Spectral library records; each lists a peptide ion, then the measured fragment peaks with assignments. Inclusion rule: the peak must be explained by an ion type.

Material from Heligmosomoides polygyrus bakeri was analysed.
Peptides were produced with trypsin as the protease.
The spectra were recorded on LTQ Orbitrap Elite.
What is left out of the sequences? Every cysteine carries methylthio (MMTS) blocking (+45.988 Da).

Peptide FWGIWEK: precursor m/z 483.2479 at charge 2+
120.080 93 imm(F)
159.091 34 imm(W)
244.108 4 int. WG
258.144 9 y2-18
276.155 16 y2
288.161 5 y4^2
306.160 49 a2
316.129 10 int. WE
334.155 14 b2
357.192 15 int. WGI
391.177 5 b3
401.203 7 y6-17^2
409.718 2 y6^2
445.208 2 y3-17
462.235 34 y3
486.235 6 int. GIWE
543.271 2 int. WGIW
575.320 5 y4
614.330 1 y5-18
632.340 100 y5
818.420 40 y6
Conf.: firm

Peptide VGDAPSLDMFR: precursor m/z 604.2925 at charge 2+
120.081 2 imm(F)
129.101 3 a2
157.099 11 b2
175.118 5 y1
272.124 57 b3
315.166 16 a4
322.185 2 y2
343.161 12 b4
413.203 2 int. PSLD
433.216 41 y7^2
453.228 8 y3
468.734 4 y8^2
545.756 1 y10-18^2
568.255 8 y4
595.289 2 precursor-18^2
681.340 6 y5
768.372 18 y6
865.424 100 y7
936.461 12 y8
1051.487 10 y9
1090.496 2 y10-18
1108.509 23 y10
Conf.: firm

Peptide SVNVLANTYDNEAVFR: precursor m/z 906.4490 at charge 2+
159.112 14 a2
169.097 2 b2-18
175.119 6 y1
186.122 23 int. VN-28
187.107 16 b2
214.118 25 int. VN
301.150 100 b3
313.187 3 int. VNV
322.188 15 y2
327.202 14 int. NVL
372.223 30 a4
382.210 6 b4-18
400.219 69 b4
421.256 6 y3
485.312 6 a5
495.291 7 b5-18
513.304 14 b5
556.347 2 a6
566.329 6 b6-18
584.341 7 b6
605.777 2 y10-18^2
621.336 2 y5
681.358 2 b7-17
698.328 3 y12-17^2
706.847 2 y12^2
735.379 11 y6
747.374 1 y13-18^2
799.433 2 b8
804.396 2 y14-18^2
850.406 13 y7
897.442 2 precursor-18^2
1013.469 24 y8
1096.508 2 y9-18
1114.516 23 y9
1211.536 11 y10-17
1228.560 51 y10
1282.574 15 y11-17
1299.596 77 y11
1395.658 9 y12-17
1412.681 47 y12
1511.748 5 y13
1625.802 2 y14
Conf.: firm